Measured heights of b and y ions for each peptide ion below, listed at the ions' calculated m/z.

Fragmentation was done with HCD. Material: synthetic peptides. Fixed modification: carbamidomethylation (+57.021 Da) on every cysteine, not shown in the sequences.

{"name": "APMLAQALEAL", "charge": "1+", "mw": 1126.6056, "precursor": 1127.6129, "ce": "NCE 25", "ions": {"300.138": [50, "b3+"], "413.222": [180, "b4+"], "445.266": [20, "y4+"], "484.259": [200, "b5+"], "612.317": [550, "b6+"], "644.361": [110, "y6+"], "683.354": [700, "b7+"], "715.398": [50, "y7+"], "796.439": [690, "b8+"], "828.483": [40, "y8+"], "925.481": [1000, "b9+"], "996.518": [810, "b10+"], "1056.576": [20, "y10+"]}}

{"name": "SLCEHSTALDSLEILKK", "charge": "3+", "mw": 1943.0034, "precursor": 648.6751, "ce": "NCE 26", "ions": {"147.113": [100, "y1+"], "201.123": [240, "b2+"], "275.208": [60, "y2+"], "415.771": [180, "y7++"], "443.690": [40, "b8++"], "473.284": [50, "y8++"], "501.376": [60, "y4+"], "529.826": [100, "y9++"], "557.745": [160, "b10++"], "601.261": [40, "b11++"], "630.419": [250, "y5+"], "659.385": [50, "y12++"], "722.325": [130, "b13++"], "727.914": [180, "y13++"], "743.503": [90, "y6+"], "792.436": [160, "y14++"], "830.535": [160, "y7+"], "872.451": [1000, "y15++"], "886.372": [260, "b8+"], "945.562": [340, "y8+"], "999.456": [40, "b9+"], "1058.646": [40, "y9+"]}}

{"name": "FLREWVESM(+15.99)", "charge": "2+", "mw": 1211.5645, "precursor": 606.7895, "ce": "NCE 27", "ions": {"166.053": [670, "y1+"], "253.085": [1000, "y2+"], "261.160": [20, "b2+"], "366.695": [10, "b5++"], "382.128": [120, "y3+"], "416.229": [20, "b6++"], "417.261": [70, "b3+"], "480.751": [20, "b7++"], "481.196": [60, "y4+"], "524.267": [20, "b8++"], "546.303": [70, "b4+"], "667.276": [10, "y5+"], "732.383": [240, "b5+"], "831.451": [690, "b6+"], "952.419": [80, "y7+"], "960.494": [1000, "b7+"], "1047.526": [320, "b8+"], "1065.503": [20, "y8+"]}}

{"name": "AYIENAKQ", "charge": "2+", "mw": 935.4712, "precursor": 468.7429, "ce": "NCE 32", "ions": {"147.076": [190, "y1+"], "235.108": [710, "b2+"], "275.171": [530, "y2+"], "346.208": [210, "y3+"], "460.251": [390, "y4+"], "589.294": [640, "y5+"], "702.378": [1000, "y6+"]}}

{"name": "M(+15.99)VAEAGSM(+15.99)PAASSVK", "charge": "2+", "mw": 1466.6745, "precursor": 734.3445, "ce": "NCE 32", "ions": {"147.113": [80, "y1+"], "246.181": [30, "y2+"], "247.111": [1000, "b2+"], "318.148": [820, "b3+"], "333.213": [80, "y3+"], "420.245": [220, "y4+"], "447.191": [270, "b4+"], "475.734": [10, "y10++"], "491.282": [160, "y5+"], "511.253": [70, "y11++"], "518.228": [80, "b5+"], "562.320": [20, "y6+"], "659.372": [860, "y7+"], "662.281": [30, "b7+"], "806.408": [110, "y8+"], "809.317": [20, "b8+"], "893.440": [140, "y9+"], "950.461": [600, "y10+"], "1021.498": [480, "y11+"], "1150.541": [370, "y12+"], "1221.578": [570, "y13+"], "1320.646": [20, "y14+"]}}

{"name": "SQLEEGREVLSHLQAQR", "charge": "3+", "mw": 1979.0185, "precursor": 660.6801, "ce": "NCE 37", "ions": {"175.119": [300, "y1+"], "216.098": [850, "b2+"], "303.178": [40, "y2+"], "329.182": [80, "b3+"], "374.215": [160, "y3+"], "376.712": [180, "y6++"], "420.228": [80, "y7++"], "458.225": [20, "b4+"], "465.220": [20, "b8++"], "476.770": [30, "y8++"], "502.273": [510, "y4+"], "526.304": [20, "y9++"], "571.296": [30, "b10++"], "590.825": [20, "y10++"], "615.357": [650, "y5+"], "683.341": [30, "b12++"], "697.387": [320, "y12++"], "739.884": [10, "b13++"], "752.416": [230, "y6+"], "761.908": [340, "y13++"], "803.913": [20, "b14++"], "826.429": [560, "y14++"], "839.448": [310, "y7+"], "882.971": [1000, "y15++"], "903.461": [20, "b16++"], "929.432": [100, "b8+"], "952.532": [130, "y8+"], "1028.501": [70, "b9+"], "1051.601": [30, "y9+"], "1141.585": [80, "b10+"], "1180.643": [40, "y10+"], "1228.617": [150, "b11+"], "1365.676": [20, "b12+"]}}

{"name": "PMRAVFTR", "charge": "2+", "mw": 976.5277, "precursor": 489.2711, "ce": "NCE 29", "ions": {"175.119": [1000, "y1+"], "229.101": [100, "b2+"], "375.224": [250, "y6++"], "385.202": [220, "b3+"], "423.235": [100, "y3+"], "440.745": [80, "y7++"], "522.303": [80, "y4+"], "555.307": [240, "b5+"], "593.341": [470, "y5+"], "702.376": [590, "b6+"], "803.423": [310, "b7+"]}}

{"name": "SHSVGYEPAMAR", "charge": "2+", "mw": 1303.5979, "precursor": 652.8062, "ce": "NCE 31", "ions": {"175.119": [90, "y1+"], "225.098": [1000, "b2+"], "246.156": [10, "y2+"], "312.130": [290, "b3+"], "377.197": [30, "y3+"], "411.199": [50, "b4+"], "448.234": [50, "y4+"], "468.220": [40, "b5+"], "545.286": [260, "y5+"], "609.290": [80, "y11++"], "631.283": [40, "b6+"], "674.329": [90, "y6+"], "760.326": [40, "b7+"], "837.392": [110, "y7+"], "894.414": [580, "y8+"], "928.416": [20, "b9+"], "993.482": [400, "y9+"], "1080.514": [840, "y10+"]}}

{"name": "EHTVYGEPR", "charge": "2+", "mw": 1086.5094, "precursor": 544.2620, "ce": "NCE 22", "ions": {"267.109": [857, "b2+"], "272.172": [714, "y2+"], "368.156": [286, "b3+"], "458.236": [428, "y4+"], "467.225": [143, "b4+"], "479.741": [143, "y8++"], "621.299": [714, "y5+"], "720.367": [428, "y6+"], "816.352": [286, "b7+"], "821.415": [1000, "y7+"]}}

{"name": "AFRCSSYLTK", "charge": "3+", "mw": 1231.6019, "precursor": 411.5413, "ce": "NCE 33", "ions": {"147.113": [570, "y1+"], "219.113": [60, "b2+"], "248.160": [1000, "y2+"], "262.658": [20, "y4++"], "355.158": [20, "b6++"], "361.245": [450, "y3+"], "375.214": [130, "b3+"], "507.755": [230, "y8++"], "524.308": [250, "y4+"], "535.245": [60, "b4+"], "581.290": [380, "y9++"], "611.340": [130, "y5+"], "622.277": [80, "b5+"], "698.372": [30, "y6+"], "709.309": [240, "b6+"], "872.372": [110, "b7+"]}}

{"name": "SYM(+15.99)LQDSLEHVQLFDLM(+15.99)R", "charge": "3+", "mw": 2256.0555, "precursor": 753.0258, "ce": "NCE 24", "ions": {"175.119": [20, "y1+"], "251.103": [200, "b2+"], "398.138": [420, "b3+"], "435.238": [90, "y3+"], "511.222": [150, "b4+"], "550.265": [60, "y4+"], "587.805": [100, "y9++"], "610.766": [30, "b10++"], "639.281": [80, "b5+"], "652.327": [80, "y10++"], "660.300": [30, "b11++"], "697.334": [120, "y5+"], "708.869": [80, "y11++"], "752.385": [280, "y12++"], "754.308": [50, "b6+"], "780.872": [20, "b13++"], "809.898": [750, "y13++"], "810.418": [650, "y6+"], "841.340": [20, "b7+"], "873.928": [730, "y14++"], "930.470": [1000, "y15++"], "938.476": [130, "y7+"], "1003.987": [530, "y16++"], "1037.545": [40, "y8+"], "1174.604": [30, "y9+"], "1303.646": [20, "y10+"]}}

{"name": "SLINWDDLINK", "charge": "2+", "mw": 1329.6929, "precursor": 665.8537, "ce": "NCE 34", "ions": {"147.113": [110, "y1+"], "201.123": [1000, "b2+"], "261.156": [580, "y2+"], "314.207": [140, "b3+"], "374.240": [300, "y3+"], "428.250": [60, "b4+"], "487.324": [240, "y4+"], "602.351": [250, "y5+"], "614.330": [30, "b5+"], "717.378": [480, "y6+"], "729.357": [80, "b6+"], "844.384": [10, "b7+"], "903.457": [590, "y7+"], "1017.500": [930, "y8+"], "1130.584": [330, "y9+"]}}

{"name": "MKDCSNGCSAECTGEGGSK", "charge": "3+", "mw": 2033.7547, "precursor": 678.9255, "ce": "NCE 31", "ions": {"147.113": [60, "y1+"], "291.166": [80, "y3+"], "318.153": [30, "y7++"], "348.188": [330, "y4+"], "368.641": [60, "b6++"], "397.152": [100, "b7++"], "398.169": [160, "y8++"], "462.690": [70, "y9++"], "477.167": [70, "b8++"], "477.230": [60, "y5+"], "534.252": [500, "y6+"], "620.723": [40, "b11++"], "621.740": [50, "y12++"], "635.299": [640, "y7+"], "736.275": [100, "b6+"], "793.297": [310, "b7+"], "795.330": [1000, "y8+"], "924.373": [930, "y9+"], "952.364": [40, "y18++"], "953.327": [180, "b8+"], "995.410": [400, "y10+"], "1040.359": [120, "b9+"], "1082.442": [390, "y11+"], "1111.396": [120, "b10+"], "1240.439": [70, "b11+"], "1242.473": [40, "y12+"]}}

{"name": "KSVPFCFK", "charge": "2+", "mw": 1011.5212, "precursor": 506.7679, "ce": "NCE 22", "ions": {"147.113": [50, "y1+"], "216.134": [90, "b2+"], "280.166": [50, "b5++"], "294.181": [40, "y2+"], "315.203": [280, "b3+"], "349.670": [40, "y5++"], "454.212": [30, "y3+"], "601.280": [30, "y4+"], "698.333": [1000, "y5+"], "719.354": [40, "b6+"], "797.401": [250, "y6+"], "866.423": [100, "b7+"], "884.433": [990, "y7+"]}}